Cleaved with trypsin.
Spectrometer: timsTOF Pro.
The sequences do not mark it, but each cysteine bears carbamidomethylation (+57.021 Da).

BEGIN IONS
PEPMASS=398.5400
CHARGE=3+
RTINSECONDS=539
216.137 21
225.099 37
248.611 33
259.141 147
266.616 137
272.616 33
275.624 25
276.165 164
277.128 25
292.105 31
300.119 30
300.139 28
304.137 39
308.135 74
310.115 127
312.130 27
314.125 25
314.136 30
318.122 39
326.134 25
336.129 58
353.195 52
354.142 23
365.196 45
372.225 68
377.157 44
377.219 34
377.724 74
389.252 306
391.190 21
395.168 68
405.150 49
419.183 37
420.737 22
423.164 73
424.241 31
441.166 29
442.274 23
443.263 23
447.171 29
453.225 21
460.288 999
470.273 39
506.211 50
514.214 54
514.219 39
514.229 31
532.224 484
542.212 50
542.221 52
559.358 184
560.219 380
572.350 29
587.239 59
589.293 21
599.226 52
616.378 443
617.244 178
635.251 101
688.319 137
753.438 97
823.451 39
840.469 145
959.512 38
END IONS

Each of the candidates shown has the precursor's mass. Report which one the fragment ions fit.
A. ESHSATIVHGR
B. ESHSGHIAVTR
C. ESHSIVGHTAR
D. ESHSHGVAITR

Option D: ESHSHGVAITR.

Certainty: confident
Labelled peaks: 276.165: y2 +TR; 389.252: y3 +I; 460.288: y4 +A; 559.358: y5 +V; 616.378: y6 +G; 753.438: y7 +H; 377.219: y7++; 840.469: y8 +S; 420.737: y8++; 354.142: b3 +ESH; 441.166: b4 +S; 635.251: b6 +HG; 259.141: y2-NH3; 372.225: y3-NH3; 442.274: y4-H2O; 443.263: y4-NH3; 823.451: y8-NH3; 959.512: y9-H2O; 336.129: b3-H2O; 423.164: b4-H2O; 560.219: b5-H2O; 617.244: b6-H2O; 225.099: int(SH); 312.130: int(SHS); 365.196: int(HGVA)